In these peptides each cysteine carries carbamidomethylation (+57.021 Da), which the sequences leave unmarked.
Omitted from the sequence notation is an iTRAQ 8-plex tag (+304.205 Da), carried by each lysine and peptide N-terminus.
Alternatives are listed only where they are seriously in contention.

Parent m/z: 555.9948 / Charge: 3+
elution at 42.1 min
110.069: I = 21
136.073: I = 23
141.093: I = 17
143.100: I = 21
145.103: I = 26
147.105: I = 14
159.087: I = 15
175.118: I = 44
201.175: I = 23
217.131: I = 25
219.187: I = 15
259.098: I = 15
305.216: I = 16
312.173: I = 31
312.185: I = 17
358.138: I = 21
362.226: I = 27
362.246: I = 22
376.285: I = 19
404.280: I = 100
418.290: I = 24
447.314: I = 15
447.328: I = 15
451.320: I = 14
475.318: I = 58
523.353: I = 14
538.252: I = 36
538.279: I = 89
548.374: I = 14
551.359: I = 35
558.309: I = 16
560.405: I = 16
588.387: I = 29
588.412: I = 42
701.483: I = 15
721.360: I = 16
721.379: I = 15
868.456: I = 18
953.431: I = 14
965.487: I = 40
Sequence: GLLLPFYTNAPR, probability 0.99
PTMs: only the fixed ones; Elemental formula: C72[13C]7H124N19[15N]O19; Precursor error: +4.1 ppm; Matched intensity: 27%
Ions assigned:
| m/z | ion |
|---|---|
| 136.073 | immonium Y |
| 175.118 | y1 |
| 447.328 | a2 |
| 475.318 | b2 |
| 558.309 | y5 |
| 560.405 | a3 |
| 588.412 | b3 |
| 701.483 | b4 |
| 721.360 | y6 |
| 965.487 | y8 |

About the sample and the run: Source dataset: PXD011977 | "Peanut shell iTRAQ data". The biological material was derived from Arachis hypogaea. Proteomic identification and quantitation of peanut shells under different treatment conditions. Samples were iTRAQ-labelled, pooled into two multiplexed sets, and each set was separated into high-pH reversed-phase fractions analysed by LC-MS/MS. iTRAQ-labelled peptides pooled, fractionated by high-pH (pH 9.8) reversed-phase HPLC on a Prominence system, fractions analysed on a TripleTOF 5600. Sample details: run type: fraction series; material: shell; extract: high-pH reversed-phase peptide fraction; itraq channels: mixed treatment conditions. The protease used was trypsin. The data come from TripleTOF 5600.